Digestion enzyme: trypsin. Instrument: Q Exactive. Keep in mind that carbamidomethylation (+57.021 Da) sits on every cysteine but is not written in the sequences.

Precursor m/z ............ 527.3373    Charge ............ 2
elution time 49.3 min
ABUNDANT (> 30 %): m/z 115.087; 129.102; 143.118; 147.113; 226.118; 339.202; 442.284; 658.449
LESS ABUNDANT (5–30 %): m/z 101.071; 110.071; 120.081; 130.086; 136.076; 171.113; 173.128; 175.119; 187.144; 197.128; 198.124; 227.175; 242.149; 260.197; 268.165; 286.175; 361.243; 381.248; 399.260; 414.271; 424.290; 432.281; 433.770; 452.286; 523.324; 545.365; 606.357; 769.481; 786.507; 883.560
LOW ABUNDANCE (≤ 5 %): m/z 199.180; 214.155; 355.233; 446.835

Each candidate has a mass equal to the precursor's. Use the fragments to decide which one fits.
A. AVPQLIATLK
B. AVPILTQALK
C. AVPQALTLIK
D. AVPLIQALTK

A
b and y ions that find a matching peak: 11 for A, 8 for B, 8 for C and 9 for D.

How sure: confident
Identified fragments: immonium Q 101.07, y1-H2O 129.10, y1-NH3 130.09, a2 143.12, y1 147.11, b2 171.11, internal VP 197.13, internal PQ-CO 198.12, internal LI-CO 199.18, internal QL-CO 214.16, internal PQ 226.12, internal LI 227.18, internal QL 242.15, y2 260.20, b3 268.17, internal IAT 286.18, internal PQL 339.20, internal QLI 355.23, y3 361.24, internal LIAT 399.26, y4-H2O 414.27, y4 432.28, y8-NH3++ 433.77, y8++ 442.28, internal PQLI 452.29, internal PQLIA 523.32, y5 545.37, y6 658.45, y7-NH3 769.48, y7 786.51, y8 883.56